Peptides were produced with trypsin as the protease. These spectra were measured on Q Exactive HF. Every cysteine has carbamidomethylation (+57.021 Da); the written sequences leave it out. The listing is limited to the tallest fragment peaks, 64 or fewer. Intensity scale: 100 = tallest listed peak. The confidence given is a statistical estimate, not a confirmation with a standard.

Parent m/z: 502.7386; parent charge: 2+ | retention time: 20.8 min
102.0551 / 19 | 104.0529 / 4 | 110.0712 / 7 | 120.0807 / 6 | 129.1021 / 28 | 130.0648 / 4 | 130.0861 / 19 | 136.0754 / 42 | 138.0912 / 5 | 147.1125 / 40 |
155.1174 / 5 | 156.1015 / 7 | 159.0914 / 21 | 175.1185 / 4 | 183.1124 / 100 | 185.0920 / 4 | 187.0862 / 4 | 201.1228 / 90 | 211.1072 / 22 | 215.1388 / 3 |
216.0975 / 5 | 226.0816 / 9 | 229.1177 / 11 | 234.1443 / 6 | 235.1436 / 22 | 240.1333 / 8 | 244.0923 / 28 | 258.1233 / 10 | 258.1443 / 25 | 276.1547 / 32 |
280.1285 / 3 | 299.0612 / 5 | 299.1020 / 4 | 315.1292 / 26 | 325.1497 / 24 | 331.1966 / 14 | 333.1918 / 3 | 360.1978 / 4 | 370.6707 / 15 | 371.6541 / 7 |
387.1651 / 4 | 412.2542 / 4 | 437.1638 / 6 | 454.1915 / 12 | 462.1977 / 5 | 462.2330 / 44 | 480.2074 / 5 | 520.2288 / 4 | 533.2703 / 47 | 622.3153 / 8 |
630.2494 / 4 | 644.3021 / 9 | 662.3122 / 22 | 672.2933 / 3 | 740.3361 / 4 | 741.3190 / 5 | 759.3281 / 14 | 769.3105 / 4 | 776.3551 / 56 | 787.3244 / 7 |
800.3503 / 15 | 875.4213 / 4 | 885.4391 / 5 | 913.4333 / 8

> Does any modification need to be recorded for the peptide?
No, nothing to report.

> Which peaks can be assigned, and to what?
mz,ion
147.1125,y1 +K
276.1547,y2 +E
462.2330,y3 +W
533.2703,y4 +A
662.3122,y5 +E
776.3551,y6 +N
875.4213,y7 +V
229.1177,b2 +EV
129.1021,y1-H2O
130.0861,y1-NH3
258.1443,y2-H2O
644.3021,y5-H2O
759.3281,y6-NH3
211.1072,b2-H2O
325.1497,b3-H2O
454.1915,b4-H2O
102.0551,a1
201.1228,a2
216.0975,NE-CO internal
226.0816,NE-H2O internal
244.0923,NE internal
258.1233,AW internal
315.1292,NEA internal
387.1651,EAW internal
159.0914,immonium W

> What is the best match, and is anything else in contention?
EVNEAWEK
Posterior probability: 0.99

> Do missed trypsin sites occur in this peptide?
The peptide contains none.